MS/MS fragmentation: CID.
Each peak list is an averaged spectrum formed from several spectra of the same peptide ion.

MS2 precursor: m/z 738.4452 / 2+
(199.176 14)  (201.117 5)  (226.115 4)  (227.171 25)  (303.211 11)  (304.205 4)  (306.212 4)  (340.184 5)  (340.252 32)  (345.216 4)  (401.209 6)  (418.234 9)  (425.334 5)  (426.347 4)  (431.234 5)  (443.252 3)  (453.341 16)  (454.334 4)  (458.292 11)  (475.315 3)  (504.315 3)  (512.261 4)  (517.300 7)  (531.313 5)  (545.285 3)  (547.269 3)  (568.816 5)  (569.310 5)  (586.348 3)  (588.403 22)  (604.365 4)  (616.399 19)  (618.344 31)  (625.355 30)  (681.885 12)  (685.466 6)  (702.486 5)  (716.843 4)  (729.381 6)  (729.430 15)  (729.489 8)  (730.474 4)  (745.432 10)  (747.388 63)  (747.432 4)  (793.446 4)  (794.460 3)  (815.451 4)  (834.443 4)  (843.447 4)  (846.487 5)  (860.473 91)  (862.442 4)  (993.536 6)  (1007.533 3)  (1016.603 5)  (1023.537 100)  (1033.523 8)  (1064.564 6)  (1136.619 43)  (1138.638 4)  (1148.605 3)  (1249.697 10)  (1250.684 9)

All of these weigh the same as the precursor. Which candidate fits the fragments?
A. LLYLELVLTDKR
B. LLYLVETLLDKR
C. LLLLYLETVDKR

Option C, LLLLYLETVDKR. Number of matched b and y ions: 7 for A, 8 for B and 18 for C.

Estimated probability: 99%
Matched peaks:
  303.211 y2
  418.234 y3
  517.300 y4
  618.344 y5
  747.388 y6
  860.473 y7
  1023.537 y8
  512.261 y8 2+
  1136.619 y9
  568.816 y9 2+
  1249.697 y10
  625.355 y10 2+
  681.885 y11 2+
  227.171 b2
  340.252 b3
  453.341 b4
  616.399 b5
  729.489 b6
  401.209 y3-NH3
  729.381 y6-H2O
  843.447 y7-NH3
  199.176 a2
  588.403 a5
  729.430 prec-H2O 2+
  201.117 int TV
  569.310 y9 2+ isotope
  1250.684 y10 isotope